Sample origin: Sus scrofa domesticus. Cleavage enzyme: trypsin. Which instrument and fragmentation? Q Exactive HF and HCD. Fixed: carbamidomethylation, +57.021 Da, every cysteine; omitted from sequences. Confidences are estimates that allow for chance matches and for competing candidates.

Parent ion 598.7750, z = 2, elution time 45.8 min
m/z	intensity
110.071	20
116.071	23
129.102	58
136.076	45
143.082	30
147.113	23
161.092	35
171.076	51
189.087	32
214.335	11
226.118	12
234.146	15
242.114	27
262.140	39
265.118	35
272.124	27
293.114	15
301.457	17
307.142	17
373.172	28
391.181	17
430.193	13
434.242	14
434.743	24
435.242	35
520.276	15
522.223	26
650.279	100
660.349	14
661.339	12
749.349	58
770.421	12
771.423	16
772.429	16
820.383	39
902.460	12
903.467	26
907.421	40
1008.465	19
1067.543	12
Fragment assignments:
147.11	y1 +K
262.14	y2 +D
391.18	y3 +E
522.22	y4 +M
650.28	y6 +GA
749.35	y7 +V
820.38	y8 +A
907.42	y9 +S
1008.47	y10 +T
189.09	b2 +ST
129.10	y1-H2O
373.17	y3-H2O
171.08	b2-H2O
272.12	b3-H2O
430.19	b5-H2O
161.09	a2
Proposed sequence: STTSAVGAMEDK, probability 99%
Elemental formula: C47H81N13O21S
Calculated monoisotopic mass: 1195.5391 Da
Mass error: -3.0 ppm
Cleavages seen: 9 of 11
Residues the ladder does not order: S1-T2, G7-A8